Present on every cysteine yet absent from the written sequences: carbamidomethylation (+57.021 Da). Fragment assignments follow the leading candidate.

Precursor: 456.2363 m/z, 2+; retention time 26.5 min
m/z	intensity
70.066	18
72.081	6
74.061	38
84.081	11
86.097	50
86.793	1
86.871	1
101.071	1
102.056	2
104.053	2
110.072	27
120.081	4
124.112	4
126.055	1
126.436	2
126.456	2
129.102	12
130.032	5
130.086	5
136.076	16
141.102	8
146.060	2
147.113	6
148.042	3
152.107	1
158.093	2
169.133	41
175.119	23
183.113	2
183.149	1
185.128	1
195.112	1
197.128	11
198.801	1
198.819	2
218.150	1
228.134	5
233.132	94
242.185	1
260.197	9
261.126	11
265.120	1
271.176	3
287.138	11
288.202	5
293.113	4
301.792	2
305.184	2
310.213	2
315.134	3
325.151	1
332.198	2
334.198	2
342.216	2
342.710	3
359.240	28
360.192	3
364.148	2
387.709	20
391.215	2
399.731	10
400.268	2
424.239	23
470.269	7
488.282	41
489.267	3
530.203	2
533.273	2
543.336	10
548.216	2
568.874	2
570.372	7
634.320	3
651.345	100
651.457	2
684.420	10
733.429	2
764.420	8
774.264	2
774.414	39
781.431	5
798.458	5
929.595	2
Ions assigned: 175.119 -> y1 +R, 288.202 -> y2 +L, 359.240 -> y3 +A, 488.282 -> y4 +E, 651.345 -> y5 +Y, 261.126 -> b2 +M(+15.99)I, 158.093 -> y1-NH3, 271.176 -> y2-NH3, 342.216 -> y3-NH3, 470.269 -> y4-H2O, 634.320 -> y5-NH3, 197.128 -> b2-CH4SO, 360.192 -> b3-CH4SO, 233.132 -> a2, 424.239 -> precursor-CH4SO²⁺, 185.128 -> int. AL, 265.120 -> int. YE-CO, 293.113 -> int. YE, 364.148 -> int. YEA, 86.097 -> imm(L/I), 102.056 -> imm(E), 104.053 -> imm(M), 136.076 -> imm(Y)
Leading candidate: M(+15.99)IYEALR
How sure: 0.99
PTMs: oxidation on M1
Chemical formula: C40H66N10O12S
Calculated monoisotopic mass: 910.4582 Da
Mass error: -0.2 ppm
Cleavages seen: 5 of 6
Organism: Sordaria macrospora
Peptide ends: one end was not made by the enzyme

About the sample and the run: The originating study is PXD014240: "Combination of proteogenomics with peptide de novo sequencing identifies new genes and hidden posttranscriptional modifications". The sample derives from Sordaria macrospora. Sample conditions: strain: R19027 (wild type); genotype: wild type; genome: PRJNA391581; material: mycelium; time: 7 days; medium: BMM liquid medium; method: trypsin digestion, pH 8. Digestion enzyme: trypsin.